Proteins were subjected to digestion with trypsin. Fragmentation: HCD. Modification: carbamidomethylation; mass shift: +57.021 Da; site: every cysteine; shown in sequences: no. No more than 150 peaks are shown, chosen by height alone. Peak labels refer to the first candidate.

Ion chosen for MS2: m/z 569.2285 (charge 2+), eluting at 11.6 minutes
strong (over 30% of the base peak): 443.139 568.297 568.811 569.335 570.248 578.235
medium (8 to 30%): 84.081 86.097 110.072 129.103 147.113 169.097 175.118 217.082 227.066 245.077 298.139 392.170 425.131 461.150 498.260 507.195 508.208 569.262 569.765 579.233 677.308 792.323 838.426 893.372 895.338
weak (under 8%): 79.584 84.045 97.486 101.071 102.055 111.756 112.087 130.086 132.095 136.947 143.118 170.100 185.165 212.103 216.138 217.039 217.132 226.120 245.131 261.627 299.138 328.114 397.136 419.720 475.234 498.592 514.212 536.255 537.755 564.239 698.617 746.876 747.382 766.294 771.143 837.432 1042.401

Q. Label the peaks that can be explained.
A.
84.045: Imm-E-H2O
102.055: a1
112.087: Imm-R-NH3
175.118: y1
217.082: a2
227.066: b2-H2O
245.077: b2
328.114: b3-H2O
392.170: y3
443.139: b4-H2O
461.150: b4
507.195: y4
578.235: y5
579.233: y5 isotope
677.308: y6
792.323: y7
893.372: y8

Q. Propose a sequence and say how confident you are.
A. EDTDVADGCR
Confidence in the match: secure